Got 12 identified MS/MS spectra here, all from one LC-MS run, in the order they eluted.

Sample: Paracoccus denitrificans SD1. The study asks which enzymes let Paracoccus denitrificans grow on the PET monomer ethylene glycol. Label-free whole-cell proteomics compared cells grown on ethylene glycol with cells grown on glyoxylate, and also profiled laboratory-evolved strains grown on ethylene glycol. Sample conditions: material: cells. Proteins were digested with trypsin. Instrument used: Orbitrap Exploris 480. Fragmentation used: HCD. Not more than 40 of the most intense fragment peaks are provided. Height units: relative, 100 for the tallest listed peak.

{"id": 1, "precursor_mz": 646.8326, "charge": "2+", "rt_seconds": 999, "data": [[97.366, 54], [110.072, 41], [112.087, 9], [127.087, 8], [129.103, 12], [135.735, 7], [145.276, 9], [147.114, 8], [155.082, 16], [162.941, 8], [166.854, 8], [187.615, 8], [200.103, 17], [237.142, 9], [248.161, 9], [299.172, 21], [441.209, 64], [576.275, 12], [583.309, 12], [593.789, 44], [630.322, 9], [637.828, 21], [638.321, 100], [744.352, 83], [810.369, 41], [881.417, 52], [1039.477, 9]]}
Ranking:
1. QAVLHGGGFNHR - 90%
Cleavages seen: 5 of 11; Observed mass: 1291.651 Da
Matched peaks:
630.322 y5
744.352 y7
881.417 y8
441.209 y8++
200.103 b2
299.172 b3
637.828 p-H2O++
638.321 p-NH3++
110.072 immonium H
112.087 immonium R-NH3

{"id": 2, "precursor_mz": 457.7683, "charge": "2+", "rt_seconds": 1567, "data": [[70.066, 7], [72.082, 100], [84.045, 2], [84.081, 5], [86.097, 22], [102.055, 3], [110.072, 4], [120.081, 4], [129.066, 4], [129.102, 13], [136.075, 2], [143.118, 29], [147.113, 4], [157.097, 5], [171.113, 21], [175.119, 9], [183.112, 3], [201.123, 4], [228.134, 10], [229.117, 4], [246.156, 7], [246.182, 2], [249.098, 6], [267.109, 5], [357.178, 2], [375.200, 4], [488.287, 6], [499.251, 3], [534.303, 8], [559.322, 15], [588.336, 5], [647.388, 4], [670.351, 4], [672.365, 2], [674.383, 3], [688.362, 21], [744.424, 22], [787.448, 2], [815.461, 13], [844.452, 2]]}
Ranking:
1. VAGVENVVK - 99%
Cleavages seen: 6 of 8; Observed mass: 913.522 Da
Matched peaks:
147.113 y1
246.182 y2
588.336 y5
744.424 y7
815.461 y8
171.113 b2
228.134 b3
129.102 y1-H2O
143.118 a2
129.066 AG internal
157.097 GV internal
201.123 VE-CO internal
229.117 VE internal
357.178 AGVE internal
72.082 immonium V
84.045 immonium E-H2O
84.081 immonium K-NH3
102.055 immonium E

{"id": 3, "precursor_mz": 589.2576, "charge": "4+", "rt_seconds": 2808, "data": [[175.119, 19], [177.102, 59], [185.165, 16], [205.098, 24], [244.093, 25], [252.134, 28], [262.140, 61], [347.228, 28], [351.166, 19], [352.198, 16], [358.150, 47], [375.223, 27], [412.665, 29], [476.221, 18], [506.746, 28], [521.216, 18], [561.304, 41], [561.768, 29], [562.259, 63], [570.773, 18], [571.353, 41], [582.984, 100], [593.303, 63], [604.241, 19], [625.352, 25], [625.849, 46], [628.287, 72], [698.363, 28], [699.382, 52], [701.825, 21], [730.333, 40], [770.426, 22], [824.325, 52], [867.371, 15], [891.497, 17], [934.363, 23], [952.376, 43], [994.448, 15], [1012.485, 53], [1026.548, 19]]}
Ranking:
1. YGHYTSDAGFDQGEQHWLDK - 99%
Cleavages seen: 12 of 19; Observed mass: 2353.001 Da
Matched peaks:
262.140 y2
375.223 y3
561.304 y4
698.363 y5
1012.485 y8
506.746 y8++
570.773 y9++
628.287 y10++
701.825 y11++
730.333 y12++
358.150 b3
521.216 b4
824.325 b7
412.665 b7++
952.376 b9
561.768 y9-H2O++
562.259 y9-NH3++
934.363 b9-H2O
177.102 GF-CO internal
205.098 GF internal
244.093 DQ internal

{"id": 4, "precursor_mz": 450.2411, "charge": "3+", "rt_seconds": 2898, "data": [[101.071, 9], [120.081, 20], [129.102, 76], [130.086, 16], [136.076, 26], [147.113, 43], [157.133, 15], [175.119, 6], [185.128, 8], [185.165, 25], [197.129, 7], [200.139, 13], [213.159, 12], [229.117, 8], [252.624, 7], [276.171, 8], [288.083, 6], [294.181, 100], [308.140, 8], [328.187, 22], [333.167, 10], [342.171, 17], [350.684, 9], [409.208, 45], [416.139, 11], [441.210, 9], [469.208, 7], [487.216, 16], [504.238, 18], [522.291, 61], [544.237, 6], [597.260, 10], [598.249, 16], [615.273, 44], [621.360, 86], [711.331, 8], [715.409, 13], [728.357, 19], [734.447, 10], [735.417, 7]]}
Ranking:
1. AKDGDQIVIDFK - 99%
Cleavages seen: 8 of 11; Observed mass: 1347.701 Da
Matched peaks:
147.113 y1
294.181 y2
409.208 y3
522.291 y4
621.360 y5
734.447 y6
200.139 b2
487.216 b5
615.273 b6
308.140 b6++
728.357 b7
129.102 y1-H2O
130.086 y1-NH3
276.171 y2-H2O
469.208 b5-H2O
597.260 b6-H2O
598.249 b6-NH3
711.331 b7-NH3
185.165 IV-CO internal
213.159 IV internal
229.117 ID internal
288.083 DGD internal
328.187 VID internal
416.139 DGDQ internal
101.071 immonium Q
120.081 immonium F

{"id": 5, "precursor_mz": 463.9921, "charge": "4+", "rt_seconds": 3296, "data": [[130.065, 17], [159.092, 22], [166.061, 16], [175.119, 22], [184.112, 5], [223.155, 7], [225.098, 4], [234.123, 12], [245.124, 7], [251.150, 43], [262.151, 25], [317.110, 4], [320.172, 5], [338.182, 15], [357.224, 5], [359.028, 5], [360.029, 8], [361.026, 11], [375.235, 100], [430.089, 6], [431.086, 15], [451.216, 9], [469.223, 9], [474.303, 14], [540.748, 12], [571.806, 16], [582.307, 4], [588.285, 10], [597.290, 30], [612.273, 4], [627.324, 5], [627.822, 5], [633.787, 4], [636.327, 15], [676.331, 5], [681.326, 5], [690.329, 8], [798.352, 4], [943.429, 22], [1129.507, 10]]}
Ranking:
1. IHSMIENRPDWVLSR - 99%
Cleavages seen: 10 of 14; Observed mass: 1851.939 Da
Matched peaks:
175.119 y1
262.151 y2
375.235 y3
474.303 y4
571.806 y9++
636.327 y10++
251.150 b2
338.182 b3
469.223 b4
582.307 b5
597.290 b10++
690.329 b11++
245.124 y2-NH3
357.224 y3-H2O
627.324 y10-H2O++
320.172 b3-H2O
451.216 b4-H2O
588.285 b10-H2O++
681.326 b11-H2O++
223.155 a2
225.098 HS internal
159.092 immonium W
627.822 y10-H2O++ isotope

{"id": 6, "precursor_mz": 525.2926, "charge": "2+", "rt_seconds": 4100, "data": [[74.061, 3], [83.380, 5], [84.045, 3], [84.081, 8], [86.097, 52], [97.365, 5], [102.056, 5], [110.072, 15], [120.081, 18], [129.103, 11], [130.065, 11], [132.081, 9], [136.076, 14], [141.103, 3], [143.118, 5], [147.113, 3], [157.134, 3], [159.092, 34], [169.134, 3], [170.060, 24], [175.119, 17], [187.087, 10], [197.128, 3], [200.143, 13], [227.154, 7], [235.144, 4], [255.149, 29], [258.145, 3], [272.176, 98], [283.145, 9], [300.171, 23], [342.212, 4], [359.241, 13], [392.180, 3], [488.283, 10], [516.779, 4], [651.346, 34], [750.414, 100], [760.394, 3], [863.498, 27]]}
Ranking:
1. WIVYEALR - 99%
Cleavages seen: 6 of 7; Observed mass: 1048.571 Da
Matched peaks:
175.119 y1
359.241 y3
488.283 y4
651.346 y5
750.414 y6
863.498 y7
300.171 b2
342.212 y3-NH3
272.176 a2
516.779 p-NH3++
392.180 VYE internal
84.045 immonium E-H2O
86.097 immonium L/I
102.056 immonium E
136.076 immonium Y
159.092 immonium W

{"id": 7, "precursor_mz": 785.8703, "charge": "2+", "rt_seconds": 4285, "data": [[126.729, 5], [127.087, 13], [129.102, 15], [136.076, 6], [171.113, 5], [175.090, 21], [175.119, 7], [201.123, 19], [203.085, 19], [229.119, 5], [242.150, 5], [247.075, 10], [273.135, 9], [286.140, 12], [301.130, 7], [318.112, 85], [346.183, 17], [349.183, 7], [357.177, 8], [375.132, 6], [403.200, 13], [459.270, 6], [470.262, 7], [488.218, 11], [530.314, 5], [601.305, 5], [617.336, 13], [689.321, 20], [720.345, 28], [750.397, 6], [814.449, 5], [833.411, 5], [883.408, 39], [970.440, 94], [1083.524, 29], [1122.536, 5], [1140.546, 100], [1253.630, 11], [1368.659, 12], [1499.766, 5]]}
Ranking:
1. AMDIGLSYCSAIGGGR - 90%
Observed mass: 1569.726 Da
Matched peaks:
175.119 y1
346.183 y4
459.270 y5
617.336 y7
720.345 y8
883.408 y9
970.440 y10
1083.524 y11
1140.546 y12
1253.630 y13
1368.659 y14
203.085 b2
318.112 b3
488.218 b5
601.305 b6
1122.536 y12-H2O
175.090 a2
171.113 IG internal
201.123 LS internal
229.119 DI internal
242.150 AIG internal
247.075 MD internal
286.140 DIG internal
136.076 immonium Y

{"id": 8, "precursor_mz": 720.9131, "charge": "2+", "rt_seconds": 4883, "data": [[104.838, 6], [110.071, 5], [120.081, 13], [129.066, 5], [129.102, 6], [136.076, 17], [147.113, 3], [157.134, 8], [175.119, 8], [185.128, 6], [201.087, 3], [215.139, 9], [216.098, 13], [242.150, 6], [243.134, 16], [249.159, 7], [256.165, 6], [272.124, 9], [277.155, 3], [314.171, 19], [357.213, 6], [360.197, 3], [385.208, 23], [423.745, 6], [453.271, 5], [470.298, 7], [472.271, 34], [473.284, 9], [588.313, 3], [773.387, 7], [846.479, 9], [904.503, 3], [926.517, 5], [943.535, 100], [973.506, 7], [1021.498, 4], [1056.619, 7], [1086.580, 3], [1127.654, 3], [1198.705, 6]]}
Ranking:
1. LEAALPPAFTLAAR - 90%
Cleavages seen: 6 of 13; Observed mass: 1439.812 Da
Matched peaks:
175.119 y1
846.479 y8
423.745 y8++
943.535 y9
472.271 y9++
1056.619 y10
1127.654 y11
243.134 b2
314.171 b3
385.208 b4
926.517 y9-NH3
215.139 a2
357.213 a4
157.134 AL-CO internal
185.128 AL internal
201.087 EA internal
256.165 AAL internal
272.124 EAA internal
120.081 immonium F

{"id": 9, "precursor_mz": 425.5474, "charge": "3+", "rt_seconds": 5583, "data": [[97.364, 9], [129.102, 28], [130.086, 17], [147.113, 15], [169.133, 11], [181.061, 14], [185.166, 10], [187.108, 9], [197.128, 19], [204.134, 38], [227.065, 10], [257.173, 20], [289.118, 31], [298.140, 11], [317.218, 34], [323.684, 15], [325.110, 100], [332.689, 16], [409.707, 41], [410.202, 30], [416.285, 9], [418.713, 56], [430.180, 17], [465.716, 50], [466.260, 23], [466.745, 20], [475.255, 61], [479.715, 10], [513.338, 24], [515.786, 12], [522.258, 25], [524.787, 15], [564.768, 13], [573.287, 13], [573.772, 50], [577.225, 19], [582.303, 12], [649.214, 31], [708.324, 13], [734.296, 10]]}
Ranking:
1. SEPDLTEWLGK - 90%
Cleavages seen: 3 of 10; Observed mass: 1273.620 Da
Matched peaks:
147.113 y1
204.134 y2
317.218 y3
129.102 y1-H2O
130.086 y1-NH3
187.108 y2-NH3

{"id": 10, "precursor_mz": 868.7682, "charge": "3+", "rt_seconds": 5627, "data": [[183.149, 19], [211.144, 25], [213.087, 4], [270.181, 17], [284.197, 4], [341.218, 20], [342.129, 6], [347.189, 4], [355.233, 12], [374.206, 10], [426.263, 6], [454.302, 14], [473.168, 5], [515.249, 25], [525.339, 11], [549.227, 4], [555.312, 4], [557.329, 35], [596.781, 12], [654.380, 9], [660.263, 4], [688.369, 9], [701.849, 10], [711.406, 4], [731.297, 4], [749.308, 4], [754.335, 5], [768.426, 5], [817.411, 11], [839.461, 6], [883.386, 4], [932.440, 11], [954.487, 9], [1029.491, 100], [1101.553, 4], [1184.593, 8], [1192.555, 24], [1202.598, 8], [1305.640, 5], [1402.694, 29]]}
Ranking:
1. AVVALAEGGADFTPLYPDEMPLAEK - 99%
Cleavages seen: 19 of 24; Observed mass: 2603.283 Da
Matched peaks:
347.189 y3
557.329 y5
688.369 y6
817.411 y7
932.440 y8
1029.491 y9
515.249 y9++
1192.555 y10
596.781 y10++
1305.640 y11
1402.694 y12
701.849 y12++
270.181 b3
341.218 b4
454.302 b5
525.339 b6
654.380 b7
711.406 b8
768.426 b9
839.461 b10
954.487 b11
1101.553 b12
1202.598 b13
1184.593 b13-H2O
183.149 PL-CO internal
211.144 PL internal
213.087 PD internal
284.197 VAL internal
342.129 PDE internal
355.233 VALA internal
374.206 PLY internal
473.168 PDEM internal

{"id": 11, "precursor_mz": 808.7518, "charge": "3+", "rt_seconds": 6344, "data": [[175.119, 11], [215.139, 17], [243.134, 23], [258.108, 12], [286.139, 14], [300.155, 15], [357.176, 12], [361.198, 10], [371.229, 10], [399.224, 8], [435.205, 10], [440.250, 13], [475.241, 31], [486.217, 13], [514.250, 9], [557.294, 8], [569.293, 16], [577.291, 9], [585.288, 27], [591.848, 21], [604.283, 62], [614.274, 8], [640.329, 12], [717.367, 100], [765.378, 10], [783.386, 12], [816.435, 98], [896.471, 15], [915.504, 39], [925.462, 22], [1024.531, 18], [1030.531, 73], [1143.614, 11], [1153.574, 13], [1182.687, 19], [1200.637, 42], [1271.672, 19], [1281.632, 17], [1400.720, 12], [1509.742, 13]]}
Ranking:
1. LEGVDAPTLQEAGLDVVLENWR - 99%
Cleavages seen: 19 of 21; Observed mass: 2423.234 Da
Matched peaks:
175.119 y1
361.198 y2
475.241 y3
604.283 y4
717.367 y5
816.435 y6
915.504 y7
1030.531 y8
1143.614 y9
1200.637 y10
1271.672 y11
1400.720 y12
243.134 b2
300.155 b3
399.224 b4
514.250 b5
585.288 b6
783.386 b8
896.471 b9
1024.531 b10
1153.574 b11
1281.632 b13
1509.742 b15
765.378 b8-H2O
215.139 a2
371.229 a4
557.294 a6
258.108 QE internal
286.139 EGV internal
357.176 LEN internal
440.250 PTLQ internal
569.293 PTLQE internal
640.329 PTLQEA internal

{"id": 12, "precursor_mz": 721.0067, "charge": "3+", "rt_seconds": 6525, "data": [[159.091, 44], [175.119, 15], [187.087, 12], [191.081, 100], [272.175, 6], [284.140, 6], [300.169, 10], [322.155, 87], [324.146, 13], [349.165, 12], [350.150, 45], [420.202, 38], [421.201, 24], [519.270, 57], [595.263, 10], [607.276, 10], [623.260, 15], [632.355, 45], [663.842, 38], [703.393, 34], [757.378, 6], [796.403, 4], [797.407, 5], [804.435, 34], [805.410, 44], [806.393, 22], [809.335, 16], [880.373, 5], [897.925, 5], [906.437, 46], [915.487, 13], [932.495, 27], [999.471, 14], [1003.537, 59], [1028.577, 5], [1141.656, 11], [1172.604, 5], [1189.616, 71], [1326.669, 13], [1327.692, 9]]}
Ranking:
1. YWSDPWHWAQTAIVAACR - 90%
Observed mass: 2159.998 Da
Matched peaks:
175.119 y1
349.165 y3
420.202 y4
519.270 y5
632.355 y6
703.393 y7
804.435 y8
932.495 y9
1003.537 y10
1189.616 y11
1326.669 y12
663.842 y12++
805.410 y14++
906.437 y16++
999.471 y17++
350.150 b2
796.403 y14-H2O++
897.925 b15-H2O++
322.155 a2
284.140 PW internal
324.146 WH internal
421.201 PWH internal
607.276 PWHW internal
159.091 immonium W